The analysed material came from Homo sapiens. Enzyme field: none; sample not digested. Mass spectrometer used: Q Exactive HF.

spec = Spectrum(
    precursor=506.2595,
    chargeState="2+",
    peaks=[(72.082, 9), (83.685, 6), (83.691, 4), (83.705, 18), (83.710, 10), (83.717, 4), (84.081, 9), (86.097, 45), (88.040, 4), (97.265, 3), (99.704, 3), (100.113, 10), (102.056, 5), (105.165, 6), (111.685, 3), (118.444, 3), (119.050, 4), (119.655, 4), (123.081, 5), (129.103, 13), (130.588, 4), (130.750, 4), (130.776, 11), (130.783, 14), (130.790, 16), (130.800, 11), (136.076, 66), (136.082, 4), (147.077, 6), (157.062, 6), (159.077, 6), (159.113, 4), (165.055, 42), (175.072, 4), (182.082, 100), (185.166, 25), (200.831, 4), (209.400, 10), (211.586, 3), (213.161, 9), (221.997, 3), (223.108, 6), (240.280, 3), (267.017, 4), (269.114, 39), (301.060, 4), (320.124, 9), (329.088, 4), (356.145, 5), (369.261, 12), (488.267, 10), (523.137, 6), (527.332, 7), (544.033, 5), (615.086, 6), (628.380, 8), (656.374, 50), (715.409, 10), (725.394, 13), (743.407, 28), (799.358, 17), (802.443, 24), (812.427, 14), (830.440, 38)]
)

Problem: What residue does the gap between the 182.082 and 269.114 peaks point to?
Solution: Between the peaks lies a gap of 87.032, matching serine (S), for which the residue mass is 87.032.

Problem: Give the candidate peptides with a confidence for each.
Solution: IVRTGESSY, 99%

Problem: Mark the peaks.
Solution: 72.082 = imm(V) | 86.097 = imm(L/I) | 102.056 = imm(E) | 136.076 = imm(Y) | 147.077 = int. SS-CO | 157.062 = int. SS-H2O | 159.077 = int. TG | 175.072 = int. SS | 182.082 = y1 | 185.166 = a2 | 213.161 = b2 | 269.114 = y2 | 356.145 = y3 | 369.261 = b3 | 527.332 = b5 | 628.380 = a6 | 656.374 = b6 | 715.409 = a7 | 725.394 = b7-H2O | 743.407 = b7 | 799.358 = y7 | 802.443 = a8 | 812.427 = b8-H2O | 830.440 = b8

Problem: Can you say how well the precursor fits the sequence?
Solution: The calculated value is m/z 506.2589, and the resulting error is +1.2 ppm.

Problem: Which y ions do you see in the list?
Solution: y1, y2, y3 and y7.

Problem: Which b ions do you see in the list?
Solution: b2, b3, b5, b6, b7 and b8.

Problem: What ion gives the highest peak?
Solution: The peak at m/z 182.082 belongs to y1, i.e. the last residue (Y), charge 1+.